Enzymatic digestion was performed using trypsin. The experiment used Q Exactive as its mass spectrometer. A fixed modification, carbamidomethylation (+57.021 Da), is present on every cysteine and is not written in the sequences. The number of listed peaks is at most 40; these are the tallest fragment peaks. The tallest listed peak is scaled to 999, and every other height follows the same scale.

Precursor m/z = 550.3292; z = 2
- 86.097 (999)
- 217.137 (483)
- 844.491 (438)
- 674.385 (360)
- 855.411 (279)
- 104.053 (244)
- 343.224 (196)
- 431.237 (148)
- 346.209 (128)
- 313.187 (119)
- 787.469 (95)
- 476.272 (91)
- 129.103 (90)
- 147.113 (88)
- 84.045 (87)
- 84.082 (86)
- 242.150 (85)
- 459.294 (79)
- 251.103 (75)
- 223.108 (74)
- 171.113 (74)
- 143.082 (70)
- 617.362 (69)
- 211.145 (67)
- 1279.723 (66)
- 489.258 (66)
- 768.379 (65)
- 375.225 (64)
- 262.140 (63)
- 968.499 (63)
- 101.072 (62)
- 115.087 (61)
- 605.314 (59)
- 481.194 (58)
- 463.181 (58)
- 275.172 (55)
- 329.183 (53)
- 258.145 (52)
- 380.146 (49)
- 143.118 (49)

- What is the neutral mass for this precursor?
  (m/z − 1.00728) × 2 = 1098.644 Da.

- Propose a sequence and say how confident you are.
  AAIGLGSALAQK
Est. probability: 99%

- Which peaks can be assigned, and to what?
  147.113 y1, 275.172 y2, 346.209 y3, 459.294 y4, 617.362 y6, 674.385 y7, 787.469 y8, 844.491 y9, 143.082 b2, 313.187 b4, 129.103 y1-H2O, 258.145 y2-NH3, 329.183 y3-NH3, 115.087 a2, 143.118 internal IG-CO, 171.113 internal IG, 242.150 internal AIG, 84.045 immonium Q-NH3, 84.082 immonium K-NH3, 86.097 immonium L/I, 101.072 immonium Q
Probable co-eluting peptide: MLSYETLDK [z=2] - 262.140 y2, 375.225 y3, 476.272 y4, 605.314 y5, 768.379 y6, 855.411 y7, 968.499 y8